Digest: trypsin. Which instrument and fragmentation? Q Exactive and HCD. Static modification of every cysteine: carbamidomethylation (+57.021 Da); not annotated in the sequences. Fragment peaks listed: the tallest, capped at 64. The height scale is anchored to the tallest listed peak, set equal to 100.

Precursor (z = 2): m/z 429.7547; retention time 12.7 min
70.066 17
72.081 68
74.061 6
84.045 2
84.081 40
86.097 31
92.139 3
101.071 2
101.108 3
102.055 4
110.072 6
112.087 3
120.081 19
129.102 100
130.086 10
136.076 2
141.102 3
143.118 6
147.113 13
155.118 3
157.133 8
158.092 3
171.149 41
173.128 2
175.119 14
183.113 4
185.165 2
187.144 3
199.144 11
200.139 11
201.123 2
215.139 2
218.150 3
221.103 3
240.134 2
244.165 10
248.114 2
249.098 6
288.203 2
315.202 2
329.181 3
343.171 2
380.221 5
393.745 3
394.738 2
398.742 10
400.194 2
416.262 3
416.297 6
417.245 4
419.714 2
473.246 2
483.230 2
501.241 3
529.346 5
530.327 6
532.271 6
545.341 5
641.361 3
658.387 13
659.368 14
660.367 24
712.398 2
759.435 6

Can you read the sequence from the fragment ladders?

The precursor sits at m/z 429.7547 with charge 2+, so the neutral mass is 857.495 Da.

From the C-terminus, the y series, with water plus one proton (19.018) as its origin:
y1 147.113: +128.095 = K
y3 416.297: +269.184 = a gap that fits L/I + R (order open)
y4 545.341: +129.044 = E
y5 660.367: +115.026 = D
y6 759.435: +99.068 = V
From the last y ion up to MH+: 99.07 = V

b ions in order from the N-terminus, measured from a proton (1.007):
b2 199.144: +198.137 = tentatively V + V
b? 712.398: +513.254 = a gap (residues unknown)
Subtracting water and the last b ion from MH+: 128.09 = K

Combined: VVDE{269.184}K. These steps give only the mass of each gap.

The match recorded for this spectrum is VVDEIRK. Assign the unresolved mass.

- IR: calculated 269.185, observed 269.184
Calculated mass 857.497 Da; observed 857.495 Da.

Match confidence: 0.98
Peak identities: y1 = 147.113 | y3 = 416.297 | y4 = 545.341 | y5 = 660.367 | y6 = 759.435 | y6(2+) = 380.221 | b2 = 199.144 | b6 = 712.398 | y1-H2O = 129.102 | y1-NH3 = 130.086 | a2 = 171.149 | imm. V = 72.081 | imm. E-H2O = 84.045 | imm. K-NH3 = 84.081 | imm. L/I = 86.097 | imm. K = 101.108 | imm. E = 102.055 | imm. R-NH3 = 112.087